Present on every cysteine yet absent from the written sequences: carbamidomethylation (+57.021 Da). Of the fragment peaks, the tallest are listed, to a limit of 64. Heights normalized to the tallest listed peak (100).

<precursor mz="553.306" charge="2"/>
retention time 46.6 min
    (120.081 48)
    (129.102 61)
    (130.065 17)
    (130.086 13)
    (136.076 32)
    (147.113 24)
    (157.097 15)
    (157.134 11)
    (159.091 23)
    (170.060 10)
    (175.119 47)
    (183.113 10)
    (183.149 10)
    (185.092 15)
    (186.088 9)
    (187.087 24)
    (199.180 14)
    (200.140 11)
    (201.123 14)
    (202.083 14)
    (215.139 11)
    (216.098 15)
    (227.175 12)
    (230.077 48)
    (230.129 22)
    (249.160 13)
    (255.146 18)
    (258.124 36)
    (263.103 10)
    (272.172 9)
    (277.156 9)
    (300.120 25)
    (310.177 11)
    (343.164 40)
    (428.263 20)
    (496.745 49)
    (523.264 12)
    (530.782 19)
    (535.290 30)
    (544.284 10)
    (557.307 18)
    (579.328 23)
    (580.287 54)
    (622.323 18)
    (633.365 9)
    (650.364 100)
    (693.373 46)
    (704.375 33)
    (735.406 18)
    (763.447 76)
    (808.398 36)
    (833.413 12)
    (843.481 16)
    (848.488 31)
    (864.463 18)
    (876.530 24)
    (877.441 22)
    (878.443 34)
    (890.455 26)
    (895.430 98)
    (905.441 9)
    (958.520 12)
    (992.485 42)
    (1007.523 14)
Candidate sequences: {"NDLLAYIQR": "confident, 99%"}
Calculated monoisotopic mass: 1104.5928 Da
Measured neutral mass: 1104.597 Da
Ion assignments:
mz,ion
136.08,imm Y
175.12,y1
202.08,a2
230.08,b2
343.16,b3
579.33,y4
650.36,y5
763.45,y6
876.53,y7

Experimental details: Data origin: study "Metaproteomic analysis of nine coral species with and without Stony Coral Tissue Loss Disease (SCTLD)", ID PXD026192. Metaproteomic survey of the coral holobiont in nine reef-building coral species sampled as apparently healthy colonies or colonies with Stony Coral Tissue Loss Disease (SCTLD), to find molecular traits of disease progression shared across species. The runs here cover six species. Sample details: organism: Colpophyllia natans; material: coral nubbin (tissue with skeleton). The sample was digested using trypsin. Note that the instrument was Orbitrap Fusion Lumos.